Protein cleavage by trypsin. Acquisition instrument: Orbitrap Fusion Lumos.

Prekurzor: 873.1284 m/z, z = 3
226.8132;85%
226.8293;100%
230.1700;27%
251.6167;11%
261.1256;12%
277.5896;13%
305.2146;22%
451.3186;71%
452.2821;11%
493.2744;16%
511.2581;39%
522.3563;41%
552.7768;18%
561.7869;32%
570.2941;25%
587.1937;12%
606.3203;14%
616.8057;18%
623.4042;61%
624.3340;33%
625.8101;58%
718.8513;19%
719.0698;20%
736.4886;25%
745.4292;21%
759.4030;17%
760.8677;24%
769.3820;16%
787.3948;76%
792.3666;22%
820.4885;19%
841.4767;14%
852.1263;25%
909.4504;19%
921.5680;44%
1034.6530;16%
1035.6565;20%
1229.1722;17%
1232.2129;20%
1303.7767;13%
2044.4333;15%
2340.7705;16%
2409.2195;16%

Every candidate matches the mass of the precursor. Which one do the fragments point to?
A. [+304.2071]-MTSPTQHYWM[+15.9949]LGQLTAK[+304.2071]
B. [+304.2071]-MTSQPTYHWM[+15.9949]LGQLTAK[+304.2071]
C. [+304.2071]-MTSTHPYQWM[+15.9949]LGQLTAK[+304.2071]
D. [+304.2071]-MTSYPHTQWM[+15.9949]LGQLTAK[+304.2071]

D = [+304.2071]-MTSYPHTQWM[+15.9949]LGQLTAK[+304.2071]. Matching the b and y ions to the spectrum gives 10 for A, 10 for B, 11 for C and 13 for D.

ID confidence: 99%
Ions assigned:
m/z 787.3948: b4
m/z 451.3186: y1
m/z 623.4042: y3
m/z 625.8101: b8^2+
m/z 921.5680: y6
m/z 522.3563: y2
m/z 511.2581: b6^2+
m/z 624.3340: b3
m/z 561.7869: b7^2+
m/z 736.4886: y4
m/z 305.2146: intact tag
m/z 792.3666: b10^2+
m/z 1035.6565: y7 isotope
m/z 718.8513: b9^2+
m/z 552.7768: b7-H2O^2+
m/z 616.8057: b8-H2O^2+
m/z 759.4030: a4
m/z 1034.6530: y7
m/z 769.3820: b4-H2O
m/z 606.3203: b3-H2O
m/z 1303.7767: y9-CH4SO
m/z 261.1256: YP internal
m/z 452.2821: y6-H2O^2+